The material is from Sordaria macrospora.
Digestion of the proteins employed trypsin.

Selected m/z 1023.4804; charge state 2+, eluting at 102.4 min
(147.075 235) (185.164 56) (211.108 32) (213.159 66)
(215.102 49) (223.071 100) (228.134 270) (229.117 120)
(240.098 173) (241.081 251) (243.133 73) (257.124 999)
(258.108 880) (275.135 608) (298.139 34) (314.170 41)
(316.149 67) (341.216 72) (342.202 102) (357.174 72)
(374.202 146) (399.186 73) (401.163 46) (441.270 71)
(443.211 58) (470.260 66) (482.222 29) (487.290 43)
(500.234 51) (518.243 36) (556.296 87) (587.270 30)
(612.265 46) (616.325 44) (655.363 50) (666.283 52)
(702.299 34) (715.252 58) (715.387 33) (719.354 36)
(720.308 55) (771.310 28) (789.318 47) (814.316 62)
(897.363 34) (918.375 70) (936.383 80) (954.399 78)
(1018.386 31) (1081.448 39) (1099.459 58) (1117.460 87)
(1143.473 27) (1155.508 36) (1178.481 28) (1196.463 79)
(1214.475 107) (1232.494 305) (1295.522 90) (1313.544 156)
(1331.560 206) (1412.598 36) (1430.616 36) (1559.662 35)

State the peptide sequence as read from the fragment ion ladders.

For precursor m/z 1023.4804 and charge 2+: neutral mass 2044.946 Da.

Beginning at water plus a proton (19.018), read the y ions from the C-terminus:
y1 147.075: +128.057 = Q
y2 275.135: +128.060 = Q
y3 374.202: +99.067 = V
y4 487.290: +113.088 = L/I
y5 616.325: +129.035 = E
y6 715.387: +99.062 = V
MH+ - last y ion: 1330.57 = an unresolved gap

b ladder (N-terminus first), start = proton (1.007):
b2 215.102: +214.095 = a gap (could be D + V, in either order)
b3 316.149: +101.047 = T
b5 518.243: +202.094 = a gap (could be A + M, or T + T, in either order)
b7 720.308: +202.065 = a gap (could be A + M, or D + S, in either order)
b9 954.399: +234.091 = a gap (could be A + Y, or F + S, in either order)
b10 1117.460: +163.061 = Y
b11 1232.494: +115.034 = D
b12 1331.560: +99.066 = V
b13 1430.616: +99.056 = V
b14 1559.662: +129.046 = E

These singly charged ions give only part of the sequence: [gap 214.095]T[gap 202.094][gap 202.065][gap 234.091]YDVVELVQQ. I and L are not distinguished.

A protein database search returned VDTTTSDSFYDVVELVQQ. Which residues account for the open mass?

VD weighs 214.095, for the gap of 214.095.
TT weighs 202.095, for the gap of 202.094.
SD weighs 202.059, for the gap of 202.065.
SF weighs 234.100, for the gap of 234.091.
The whole peptide comes to 2044.948 Da, against 2044.946 measured.

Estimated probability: 99%
Marked peaks:
147.08,y1
185.16,internal-LV-CO
211.11,internal-VE-H2O
213.16,internal-LV
215.10,b2
228.13,internal-VQ
229.12,internal-VE
243.13,internal-EL
257.12,y2-H2O
258.11,y2-NH3
275.14,y2
298.14,b3-H2O
314.17,internal-DVV
316.15,b3
341.22,internal-LVQ
342.20,internal-VEL
357.17,y3-NH3
374.20,y3
399.19,b4-H2O
441.27,internal-VVEL
443.21,internal-DVVE
470.26,y4-NH3
487.29,y4
500.23,b5-H2O
518.24,b5
587.27,b6-H2O
616.33,y5
702.30,b7-H2O
715.39,y6
720.31,b7
789.32,b8-H2O
936.38,b9-H2O
954.40,b9
1099.46,b10-H2O
1117.46,b10
1214.48,b11-H2O
1232.49,b11
1313.54,b12-H2O
1331.56,b12
1412.60,b13-H2O
1430.62,b13
1559.66,b14